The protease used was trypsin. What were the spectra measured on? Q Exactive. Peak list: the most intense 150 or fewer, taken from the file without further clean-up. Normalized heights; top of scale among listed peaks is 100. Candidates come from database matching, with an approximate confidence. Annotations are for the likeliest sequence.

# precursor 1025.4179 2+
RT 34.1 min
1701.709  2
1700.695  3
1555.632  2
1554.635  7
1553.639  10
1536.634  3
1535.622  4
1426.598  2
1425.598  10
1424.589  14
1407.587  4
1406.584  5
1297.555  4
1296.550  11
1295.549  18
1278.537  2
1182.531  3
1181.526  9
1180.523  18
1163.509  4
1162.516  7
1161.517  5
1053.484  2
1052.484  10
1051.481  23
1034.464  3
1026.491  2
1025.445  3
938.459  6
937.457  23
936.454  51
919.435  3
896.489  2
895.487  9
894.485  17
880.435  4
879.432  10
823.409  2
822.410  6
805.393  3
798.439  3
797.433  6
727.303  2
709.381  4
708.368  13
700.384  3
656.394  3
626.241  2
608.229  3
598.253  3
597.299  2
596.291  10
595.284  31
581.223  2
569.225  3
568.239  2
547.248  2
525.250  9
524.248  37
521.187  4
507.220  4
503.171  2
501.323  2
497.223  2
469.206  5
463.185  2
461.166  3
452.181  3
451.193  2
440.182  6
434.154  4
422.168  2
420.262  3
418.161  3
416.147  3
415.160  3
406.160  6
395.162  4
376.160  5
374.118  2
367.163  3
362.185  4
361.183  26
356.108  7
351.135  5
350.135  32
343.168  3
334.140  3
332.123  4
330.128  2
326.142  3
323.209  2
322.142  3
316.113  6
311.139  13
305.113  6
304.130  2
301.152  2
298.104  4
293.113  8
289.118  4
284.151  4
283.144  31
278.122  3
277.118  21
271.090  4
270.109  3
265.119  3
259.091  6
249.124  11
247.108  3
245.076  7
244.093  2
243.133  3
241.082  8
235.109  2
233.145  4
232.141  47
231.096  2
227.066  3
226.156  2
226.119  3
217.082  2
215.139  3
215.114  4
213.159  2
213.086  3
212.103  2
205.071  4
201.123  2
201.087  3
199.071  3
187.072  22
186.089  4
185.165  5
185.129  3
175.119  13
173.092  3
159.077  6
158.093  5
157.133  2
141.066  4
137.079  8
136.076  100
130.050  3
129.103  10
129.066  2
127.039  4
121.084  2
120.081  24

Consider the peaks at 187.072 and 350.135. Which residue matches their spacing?
The difference is 163.063, which corresponds to tyrosine (Y), residue mass 163.063.

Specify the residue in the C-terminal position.
That is arginine (R).

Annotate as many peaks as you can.
175.119 y1 +R, 232.141 y2 +G, 361.183 y3 +E, 524.248 y4 +Y, 595.284 y5 +A, 708.368 y6 +L, 822.410 y7 +N, 879.432 y8 +G, 936.454 y9 +G, 1051.481 y10 +D, 1180.523 y11 +E, 1295.549 y12 +D, 1424.589 y13 +E, 1553.639 y14 +E, 1700.695 y15 +F, 187.072 b2 +GE, 350.135 b3 +Y, 626.241 b5 +FE, 158.093 y1-NH3, 215.114 y2-NH3, 507.220 y4-NH3, 919.435 y9-NH3, 1162.516 y11-H2O, 1406.584 y13-H2O, 1535.622 y14-H2O, 332.123 b3-H2O, 159.077 a2, 322.142 a3, 598.253 a5, 157.133 internal LA-CO, 185.129 internal LA, 217.082 internal ED-CO, 227.066 internal ED-H2O, 231.096 internal EE-CO, 235.109 internal AY, 241.082 internal EE-H2O, 245.076 internal ED, 249.124 internal FE-CO, 259.091 internal EE, 265.119 internal EY-CO, 277.118 internal FE, 283.144 internal YF-CO, 293.113 internal EY, 311.139 internal YF, 356.108 internal EED-H2O, 374.118 internal EED, 406.160 internal FEE, 440.182 internal EYF, 521.187 internal FEED, 569.225 internal EYFE, 120.081 imm(F), 136.076 imm(Y), 121.084 imm(F) M+1, 137.079 imm(Y) M+1, 233.145 y2 M+1, 278.122 internal FE M+1, 351.135 b3 M+1, 362.185 y3 M+1, 525.250 y4 M+1, 596.291 y5 M+1, 597.299 y5 M+2, 823.409 y7 M+1, 880.435 y8 M+1, 937.457 y9 M+1, 938.459 y9 M+2, 1052.484 y10 M+1, 1053.484 y10 M+2, 1163.509 y11-H2O M+1, 1181.526 y11 M+1, 1182.531 y11 M+2, 1296.550 y12 M+1, 1297.555 y12 M+2, 1407.587 y13-H2O M+1, 1425.598 y13 M+1, 1426.598 y13 M+2, 1536.634 y14-H2O M+1, 1554.635 y14 M+1, 1555.632 y14 M+2, 1701.709 y15 M+1

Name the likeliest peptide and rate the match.
  GEYFEEDEDGGNLAYEGR (99%)

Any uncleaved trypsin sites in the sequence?
The peptide contains none.

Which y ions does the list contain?
y1, y2, y3, y4, y5, y6, y7, y8, y9, y10, y11, y12, y13, y14 and y15.

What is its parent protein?
Putative phosphoketolase 1 (AA0117_g8323, A0A4Q4NAP0, Alternaria alternata), residues 473 to 490 (not unique: other genes encoding it, 1).